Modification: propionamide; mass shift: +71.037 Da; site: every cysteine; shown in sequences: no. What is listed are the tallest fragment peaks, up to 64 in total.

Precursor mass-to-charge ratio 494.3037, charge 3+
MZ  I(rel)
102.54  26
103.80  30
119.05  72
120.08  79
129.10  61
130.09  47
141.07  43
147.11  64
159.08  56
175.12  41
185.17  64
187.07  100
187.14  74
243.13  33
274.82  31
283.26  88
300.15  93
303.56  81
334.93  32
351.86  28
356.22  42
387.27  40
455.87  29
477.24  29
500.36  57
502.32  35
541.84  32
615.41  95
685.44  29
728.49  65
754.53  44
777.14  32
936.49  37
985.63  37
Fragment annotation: 147.11 is y1+; 187.14 is y3++; 502.32 is y4+; 615.41 is y5+; 728.49 is y6+; 985.63 is y9+; 541.84 is y10++; 187.07 is b2+; 300.15 is b3+; 129.10 is y1-H2O+; 130.09 is y1-NH3+; 159.08 is a2+; 356.22 is int(ILE)
Leading candidate: GELVPSGIILELLK
Reliability: 99%
Modifications: none
Chemical formula: C69H121N15O20
Calculated monoisotopic mass: 1479.8912 Da
Organism: Bos taurus
Observed mass: 1479.889 Da

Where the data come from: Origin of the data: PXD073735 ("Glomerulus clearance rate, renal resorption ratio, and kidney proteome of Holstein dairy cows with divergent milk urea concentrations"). Organism of origin: Bos taurus. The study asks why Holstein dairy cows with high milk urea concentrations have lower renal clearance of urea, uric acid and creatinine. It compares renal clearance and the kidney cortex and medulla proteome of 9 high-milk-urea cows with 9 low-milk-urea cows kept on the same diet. Conditions of this sample: strain: German Holstein; material: kidney cortex and medulla; medium: total mixed ration, 15% crude protein. Protein digestion was performed with trypsin. The experiment used Q Exactive HF as its mass spectrometer.